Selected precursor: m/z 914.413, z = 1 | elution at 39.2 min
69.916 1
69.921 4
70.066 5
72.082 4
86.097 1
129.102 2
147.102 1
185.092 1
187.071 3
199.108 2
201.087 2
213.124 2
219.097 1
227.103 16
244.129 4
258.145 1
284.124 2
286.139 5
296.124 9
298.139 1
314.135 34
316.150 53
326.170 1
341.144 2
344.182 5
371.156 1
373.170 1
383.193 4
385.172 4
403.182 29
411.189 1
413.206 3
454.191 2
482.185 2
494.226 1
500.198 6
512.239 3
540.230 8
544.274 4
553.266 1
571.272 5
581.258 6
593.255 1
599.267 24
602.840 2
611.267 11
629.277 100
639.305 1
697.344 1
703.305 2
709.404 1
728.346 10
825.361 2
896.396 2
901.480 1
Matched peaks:
mz,ion
70.07,immonium P
72.08,immonium V
185.09,int. SP
187.07,b2
199.11,int. PE-28
201.09,y2-18
219.10,y2
227.10,int. PE
258.15,a3
286.14,b3
296.12,int. PES-18
298.14,y3-18
314.14,int. PES
316.15,y3
326.17,int. EVP
383.19,b4
385.17,y4-18
403.18,y4
411.19,int. PESP
413.21,int. VPES
494.23,b5-18
512.24,b5
540.23,int. PESPE
571.27,a6
581.26,b6-18
599.27,b6
611.27,y6-18
629.28,y6
728.35,y7
825.36,b8
896.40,precursor-18
Proposed sequence: GEVPESPEA, 99%
Molecular formula: C38H59N9O17
Calculated mass: 913.4029 Da
Share of listed intensity explained: 87%
Cleavages seen: 7 of 8
Organism: Homo sapiens

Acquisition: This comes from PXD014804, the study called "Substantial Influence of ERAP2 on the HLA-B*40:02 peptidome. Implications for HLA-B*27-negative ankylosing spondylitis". The sample is from Homo sapiens. Sample details: strain: HMy2.C1R transfected with HLA-B*40:02; material: B lymphoblastoid cells; extract: HLA class I-bound peptides (W6/32 immunoaffinity, acid elution). These are peptides measured without any protease digest. Acquired on Q Exactive with HCD.